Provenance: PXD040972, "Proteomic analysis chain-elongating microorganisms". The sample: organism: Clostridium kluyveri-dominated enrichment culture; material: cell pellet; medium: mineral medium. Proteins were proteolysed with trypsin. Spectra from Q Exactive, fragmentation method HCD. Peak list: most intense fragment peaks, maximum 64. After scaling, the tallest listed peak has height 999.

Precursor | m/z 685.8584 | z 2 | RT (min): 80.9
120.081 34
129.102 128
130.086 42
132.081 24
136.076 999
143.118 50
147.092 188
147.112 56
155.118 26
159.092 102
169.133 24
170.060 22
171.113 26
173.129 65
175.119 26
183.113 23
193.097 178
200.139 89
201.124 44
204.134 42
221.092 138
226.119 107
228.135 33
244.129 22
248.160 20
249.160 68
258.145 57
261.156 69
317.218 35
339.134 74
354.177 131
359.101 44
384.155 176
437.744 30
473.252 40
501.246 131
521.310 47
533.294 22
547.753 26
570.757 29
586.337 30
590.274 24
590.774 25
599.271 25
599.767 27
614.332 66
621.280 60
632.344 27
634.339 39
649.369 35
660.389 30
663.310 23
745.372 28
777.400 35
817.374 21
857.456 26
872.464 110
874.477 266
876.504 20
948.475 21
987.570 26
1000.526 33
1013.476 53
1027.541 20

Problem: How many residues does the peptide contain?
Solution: A total of 11 residues.

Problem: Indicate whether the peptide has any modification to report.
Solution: No, nothing to report.

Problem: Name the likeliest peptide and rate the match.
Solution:
1) GYYIPQQFINK (confidence 99%)

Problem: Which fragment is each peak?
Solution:
147.112,y1
261.156,y2
521.310,y4
649.369,y5
874.477,y7
437.744,y7(2+)
987.570,y8
221.092,b2
384.155,b3
129.102,y1-18
130.086,y1-17
244.129,y2-17
632.344,y5-17
857.456,y7-17
193.097,a2
200.139,int(IN-28)
226.119,int(PQ)
228.135,int(IN)
354.177,int(PQQ)
501.246,int(PQQF)
614.332,int(PQQFI)
120.081,imm. F
136.076,imm. Y

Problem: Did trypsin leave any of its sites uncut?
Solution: Zero.